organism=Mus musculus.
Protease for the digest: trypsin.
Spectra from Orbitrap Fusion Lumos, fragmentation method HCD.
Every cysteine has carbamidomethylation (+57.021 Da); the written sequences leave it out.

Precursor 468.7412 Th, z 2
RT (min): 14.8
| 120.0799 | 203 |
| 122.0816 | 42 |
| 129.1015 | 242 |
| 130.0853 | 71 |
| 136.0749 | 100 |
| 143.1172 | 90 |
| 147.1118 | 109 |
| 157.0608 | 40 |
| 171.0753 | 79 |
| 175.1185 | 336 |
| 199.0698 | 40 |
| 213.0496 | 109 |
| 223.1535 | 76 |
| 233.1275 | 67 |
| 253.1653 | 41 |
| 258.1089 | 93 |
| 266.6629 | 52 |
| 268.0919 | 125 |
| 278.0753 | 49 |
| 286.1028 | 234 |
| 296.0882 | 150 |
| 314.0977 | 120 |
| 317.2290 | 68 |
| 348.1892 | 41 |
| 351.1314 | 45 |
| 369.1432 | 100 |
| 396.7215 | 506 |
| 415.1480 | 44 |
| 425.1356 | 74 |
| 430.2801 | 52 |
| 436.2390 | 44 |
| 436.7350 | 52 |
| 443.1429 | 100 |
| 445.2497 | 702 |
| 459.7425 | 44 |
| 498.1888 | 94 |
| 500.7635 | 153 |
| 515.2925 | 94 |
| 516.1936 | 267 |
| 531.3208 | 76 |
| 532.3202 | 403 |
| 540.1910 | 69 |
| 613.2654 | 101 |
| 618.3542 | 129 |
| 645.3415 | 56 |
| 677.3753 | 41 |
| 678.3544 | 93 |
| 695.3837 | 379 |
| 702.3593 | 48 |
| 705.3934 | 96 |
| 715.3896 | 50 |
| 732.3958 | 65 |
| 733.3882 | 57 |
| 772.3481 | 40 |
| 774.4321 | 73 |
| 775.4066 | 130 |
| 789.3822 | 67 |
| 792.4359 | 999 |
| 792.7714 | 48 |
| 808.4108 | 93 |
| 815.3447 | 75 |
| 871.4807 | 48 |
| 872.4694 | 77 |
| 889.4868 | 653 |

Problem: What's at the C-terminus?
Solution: That is arginine (R).

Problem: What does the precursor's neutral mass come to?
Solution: The value is 935.468 Da, the product of (m/z − 1.00728) and 2.

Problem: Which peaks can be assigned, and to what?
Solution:
* 175.1185 = y1 +R
* 430.2801 = y4 +ALA
* 531.3208 = y5 +T
* 618.3542 = y6 +S
* 705.3934 = y7 +S
* 792.4359 = y8 +S
* 396.7215 = y8++
* 775.4066 = y8-NH3
* 459.7425 = precursor-H2O++

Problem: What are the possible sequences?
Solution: GSSSSTALAR, 0.99

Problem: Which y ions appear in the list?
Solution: y1, y4, y5, y6, y7 and y8.

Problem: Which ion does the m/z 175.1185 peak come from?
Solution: That peak, m/z 175.1185, is y1: the last residue (R), charge 1+.

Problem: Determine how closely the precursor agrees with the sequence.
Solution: A theoretical m/z of 468.7409 puts the error at +0.7 ppm.